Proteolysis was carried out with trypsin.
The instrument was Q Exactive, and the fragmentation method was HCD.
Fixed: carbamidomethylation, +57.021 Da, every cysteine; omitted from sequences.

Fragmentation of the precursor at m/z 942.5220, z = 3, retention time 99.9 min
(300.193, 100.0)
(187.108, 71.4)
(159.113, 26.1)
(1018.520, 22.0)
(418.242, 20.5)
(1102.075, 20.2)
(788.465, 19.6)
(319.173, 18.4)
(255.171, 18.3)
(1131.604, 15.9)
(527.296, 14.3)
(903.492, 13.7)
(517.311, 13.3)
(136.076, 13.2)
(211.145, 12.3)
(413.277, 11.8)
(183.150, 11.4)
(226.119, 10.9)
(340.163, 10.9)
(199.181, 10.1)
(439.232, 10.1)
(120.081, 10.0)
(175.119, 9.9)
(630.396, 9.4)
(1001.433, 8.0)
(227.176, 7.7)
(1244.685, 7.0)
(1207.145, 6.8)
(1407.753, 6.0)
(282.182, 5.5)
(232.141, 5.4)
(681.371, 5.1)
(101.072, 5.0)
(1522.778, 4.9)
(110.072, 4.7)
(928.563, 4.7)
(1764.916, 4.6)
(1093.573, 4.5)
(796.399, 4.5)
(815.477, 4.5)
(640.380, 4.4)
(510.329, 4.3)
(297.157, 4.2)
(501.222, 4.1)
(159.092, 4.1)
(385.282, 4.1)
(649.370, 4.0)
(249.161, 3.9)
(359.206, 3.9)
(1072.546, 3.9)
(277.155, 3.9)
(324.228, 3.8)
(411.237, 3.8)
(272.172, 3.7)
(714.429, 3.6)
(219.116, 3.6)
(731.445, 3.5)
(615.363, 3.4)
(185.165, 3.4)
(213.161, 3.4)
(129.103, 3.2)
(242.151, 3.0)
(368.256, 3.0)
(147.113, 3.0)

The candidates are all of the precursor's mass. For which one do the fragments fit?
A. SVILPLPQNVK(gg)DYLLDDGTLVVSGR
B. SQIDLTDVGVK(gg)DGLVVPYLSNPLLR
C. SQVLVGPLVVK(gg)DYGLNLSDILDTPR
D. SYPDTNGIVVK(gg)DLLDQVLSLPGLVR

It is A, SVILPLPQNVK(gg)DYLLDDGTLVVSGR. Series b and y, matched ions: 21 for A, 1 for B, 3 for C and 1 for D.

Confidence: 99%
Fragment ions: y1 175.119 | y2 232.141 | y3 319.173 | y4 418.242 | y5 517.311 | y6 630.396 | y7 731.445 | y8 788.465 | y9 903.492 | y10 1018.520 | y11 1131.604 | y12 1244.685 | y13 1407.753 | y14 1522.778 | y15 1764.916 | y19(2+) 1102.075 | y21(2+) 1207.145 | b2 187.108 | b3 300.193 | b4 413.277 | b5 510.329 | b3-18 282.182 | a2 159.113 | a4 385.282 | int LP-28 183.150 | int VI-28 185.165 | int IL-28 199.181 | int LP 211.145 | int VI 213.161 | int PQ 226.119 | int IL 227.176 | int YL-28 249.161 | int YL 277.155 | int ILP 324.228 | int PQN 340.163 | int PQNV 439.232 | int PLPQNV 649.370 | int PQNVK(gg) 681.371 | int PQNVK(gg)D 796.399 | Imm-Q 101.072 | Imm-Y 136.076